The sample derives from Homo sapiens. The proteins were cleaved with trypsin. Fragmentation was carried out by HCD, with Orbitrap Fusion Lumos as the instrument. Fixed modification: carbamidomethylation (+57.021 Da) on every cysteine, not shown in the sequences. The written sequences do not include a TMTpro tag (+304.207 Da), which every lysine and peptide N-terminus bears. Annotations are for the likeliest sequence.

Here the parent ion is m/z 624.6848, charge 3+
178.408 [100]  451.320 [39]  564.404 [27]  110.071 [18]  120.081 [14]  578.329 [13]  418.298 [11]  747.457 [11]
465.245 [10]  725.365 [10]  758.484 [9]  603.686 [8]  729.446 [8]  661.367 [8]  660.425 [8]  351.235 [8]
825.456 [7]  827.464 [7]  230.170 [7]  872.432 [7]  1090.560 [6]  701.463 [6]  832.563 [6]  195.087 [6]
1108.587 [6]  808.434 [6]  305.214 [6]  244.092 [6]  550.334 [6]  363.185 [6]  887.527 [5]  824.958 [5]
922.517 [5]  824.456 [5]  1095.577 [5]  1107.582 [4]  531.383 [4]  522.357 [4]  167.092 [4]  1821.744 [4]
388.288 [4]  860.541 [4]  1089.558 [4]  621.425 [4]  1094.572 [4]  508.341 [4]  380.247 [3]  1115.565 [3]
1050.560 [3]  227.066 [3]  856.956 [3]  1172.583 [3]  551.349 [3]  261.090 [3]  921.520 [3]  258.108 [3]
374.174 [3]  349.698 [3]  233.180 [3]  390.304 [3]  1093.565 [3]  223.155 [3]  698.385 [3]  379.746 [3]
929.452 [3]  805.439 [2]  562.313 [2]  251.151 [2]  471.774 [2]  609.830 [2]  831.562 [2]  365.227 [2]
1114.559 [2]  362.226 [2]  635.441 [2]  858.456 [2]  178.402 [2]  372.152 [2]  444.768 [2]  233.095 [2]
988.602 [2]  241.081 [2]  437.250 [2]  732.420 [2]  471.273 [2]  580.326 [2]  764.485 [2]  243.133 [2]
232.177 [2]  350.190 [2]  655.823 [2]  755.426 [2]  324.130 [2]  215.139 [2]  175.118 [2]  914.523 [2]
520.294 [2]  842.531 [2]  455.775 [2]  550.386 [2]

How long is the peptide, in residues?
Residues: 10.

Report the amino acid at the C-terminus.
K, lysine.

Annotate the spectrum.
451.320 [y1] | 564.404 [y2] | 701.463 [y3] | 351.235 [y3++] | 758.484 [y4] | 379.746 [y4++] | 887.527 [y5] | 465.245 [b1] | 578.329 [b2] | 725.365 [b3] | 872.432 [b4] | 1114.559 [b6] | 661.367 [b3-CH4SO] | 808.434 [b4-CH4SO] | 921.520 [b5-CH4SO] | 1050.560 [b6-CH4SO] | 1107.582 [b7-CH4SO] | 437.250 [a1] | 550.334 [a2] | 324.130 [internal EGH] | 110.071 [immonium H] | 120.081 [immonium F] | 305.214 [intact tag] | 1108.587 [b7-CH4SO M+1]

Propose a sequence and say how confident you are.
{"CIM[Oxidation]FLEGHLK": 0.99}